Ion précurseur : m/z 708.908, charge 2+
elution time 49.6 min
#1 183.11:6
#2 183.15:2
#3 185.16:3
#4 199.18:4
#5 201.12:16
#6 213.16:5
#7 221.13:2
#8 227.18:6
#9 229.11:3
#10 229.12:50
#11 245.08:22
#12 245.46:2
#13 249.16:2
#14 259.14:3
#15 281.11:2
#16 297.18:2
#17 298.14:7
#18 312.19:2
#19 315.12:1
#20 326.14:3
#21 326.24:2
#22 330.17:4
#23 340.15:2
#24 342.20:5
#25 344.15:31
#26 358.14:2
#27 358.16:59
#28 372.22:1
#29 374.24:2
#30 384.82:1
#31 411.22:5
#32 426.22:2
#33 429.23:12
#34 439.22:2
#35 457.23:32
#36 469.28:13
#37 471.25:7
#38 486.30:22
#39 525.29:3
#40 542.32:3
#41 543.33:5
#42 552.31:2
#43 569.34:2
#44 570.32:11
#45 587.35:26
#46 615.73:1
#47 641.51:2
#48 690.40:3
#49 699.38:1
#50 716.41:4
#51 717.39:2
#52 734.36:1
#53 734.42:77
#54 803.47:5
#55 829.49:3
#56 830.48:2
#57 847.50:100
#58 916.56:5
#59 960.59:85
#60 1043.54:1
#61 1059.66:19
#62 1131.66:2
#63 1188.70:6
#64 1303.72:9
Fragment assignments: {"486.30": "y4", "587.35": "y5", "734.42": "y6", "847.50": "y7", "960.59": "y8", "1059.66": "y9", "1188.70": "y10", "1303.72": "y11", "229.12": "b2", "358.16": "b3", "457.23": "b4", "570.32": "b5", "259.14": "y2-NH3", "372.22": "y3-NH3", "469.28": "y4-NH3", "569.34": "y5-H2O", "716.41": "y6-H2O", "717.39": "y6-NH3", "829.49": "y7-H2O", "340.15": "b3-H2O", "439.22": "b4-H2O", "552.31": "b5-H2O", "201.12": "a2", "330.17": "a3", "429.23": "a4", "542.32": "a5", "185.16": "VI-CO internal", "199.18": "IL-CO internal", "213.16": "VI internal", "227.18": "IL internal", "245.08": "DE internal", "312.19": "TPL internal", "326.14": "DEV-H2O internal", "326.24": "VIL internal", "342.20": "EVI internal", "344.15": "DEV internal", "374.24": "ILF internal"}
What it could be:
1. IDEVILFTPLTR, probability 0.99
Formula: C66H109N15O19; Calculated mass: 1415.8024 Da; Intensity explained: 89%; Backbone bonds with an ion: 8 of 11; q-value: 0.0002; Source protein: Probable chaperone protein ClpB 1 (clpB1, Q8KG79); Location: 337-348; Species: Chlorobaculum tepidum; Order not shown by the fragments: P9-R12

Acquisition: Sample: Chlorobaculum tepidum TLS. Experimental condition: material: extracellular sulfur globules; time: 40 hours post incubation. The proteins were cleaved with trypsin. The data were collected using HCD fragmentation.